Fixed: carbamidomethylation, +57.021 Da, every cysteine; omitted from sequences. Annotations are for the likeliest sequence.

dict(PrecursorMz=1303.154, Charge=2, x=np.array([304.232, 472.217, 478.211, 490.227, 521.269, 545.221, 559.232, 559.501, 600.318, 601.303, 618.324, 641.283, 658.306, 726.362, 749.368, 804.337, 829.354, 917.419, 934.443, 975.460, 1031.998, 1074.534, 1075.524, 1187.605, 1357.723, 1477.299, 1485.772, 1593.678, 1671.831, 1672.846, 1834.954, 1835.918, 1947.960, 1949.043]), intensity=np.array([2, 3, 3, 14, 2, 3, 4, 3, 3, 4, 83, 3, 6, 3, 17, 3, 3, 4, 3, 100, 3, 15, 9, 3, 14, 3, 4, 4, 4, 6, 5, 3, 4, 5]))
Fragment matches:
521.269: y4
618.324: y5
749.368: y6
975.460: y8
1074.534: y9
1187.605: y10
1357.723: y12
1485.772: y13
1671.831: y14
1834.954: y15
545.221: b5
658.306: b6
934.443: b8
601.303: y5-NH3
641.283: b6-NH3
917.419: b8-NH3
472.217: internal PPYN
478.211: internal YWQ
1672.846: y14 13C
Putative peptide: VDESNILYWQGLIVPEMPPYNK (confidence 0.99)
Modified residues: none | Chemical formula: C121H181N27O35S | Monoisotopic mass: 2604.2934 Da | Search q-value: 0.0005 | Protein match: E2 ubiquitin-conjugating enzyme (NEMVEDRAFT_v1g235862, A7SRR4) | Location: 27-48 | Taxon: Nematostella vectensis | Measured neutral mass: 2604.293 Da | Order not shown by the fragments: V1-N5, G11-L12, P15-E16, P19-K22

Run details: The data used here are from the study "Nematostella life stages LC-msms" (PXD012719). The sample was obtained from Nematostella vectensis. Digestion protease: trypsin. Recorded on Q Exactive. Fragment m/z values are singly charged equivalents where a charge could be assigned, and as recorded otherwise.